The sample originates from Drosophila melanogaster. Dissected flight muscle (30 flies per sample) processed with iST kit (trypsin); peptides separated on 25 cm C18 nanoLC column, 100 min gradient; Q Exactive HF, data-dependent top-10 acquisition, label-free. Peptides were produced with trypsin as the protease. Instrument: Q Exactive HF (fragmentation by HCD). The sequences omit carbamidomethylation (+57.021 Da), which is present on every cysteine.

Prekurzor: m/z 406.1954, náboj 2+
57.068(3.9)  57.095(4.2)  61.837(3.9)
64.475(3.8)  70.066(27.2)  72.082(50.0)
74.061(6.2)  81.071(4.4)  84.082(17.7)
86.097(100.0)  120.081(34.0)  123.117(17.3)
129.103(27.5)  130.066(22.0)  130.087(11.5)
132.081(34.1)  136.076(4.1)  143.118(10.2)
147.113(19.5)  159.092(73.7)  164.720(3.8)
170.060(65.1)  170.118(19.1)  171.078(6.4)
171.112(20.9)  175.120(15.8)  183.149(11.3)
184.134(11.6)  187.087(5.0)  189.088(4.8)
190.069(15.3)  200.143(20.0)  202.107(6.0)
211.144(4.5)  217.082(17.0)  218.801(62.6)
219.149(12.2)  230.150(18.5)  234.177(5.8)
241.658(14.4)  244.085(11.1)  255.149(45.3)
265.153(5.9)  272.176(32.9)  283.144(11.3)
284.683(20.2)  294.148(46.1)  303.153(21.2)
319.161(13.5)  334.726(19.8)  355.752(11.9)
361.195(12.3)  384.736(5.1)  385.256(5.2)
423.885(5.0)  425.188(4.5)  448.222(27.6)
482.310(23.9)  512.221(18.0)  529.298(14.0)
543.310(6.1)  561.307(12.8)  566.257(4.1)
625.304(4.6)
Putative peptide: KTMSGCK, probability 90%
Modifications: only the fixed ones
Formula: C31H58N10O11S2
Share of listed intensity explained: 12%
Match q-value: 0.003
Protein: RE01362p (SpdS, Q86P04)
Position in protein: 220-226
Species: Drosophila melanogaster
Peak annotations:
74.061 immonium T
84.082 immonium K-NH3
129.103 y1-H2O
130.087 y1-NH3
147.113 y1
230.150 b2
361.195 b3
448.222 b4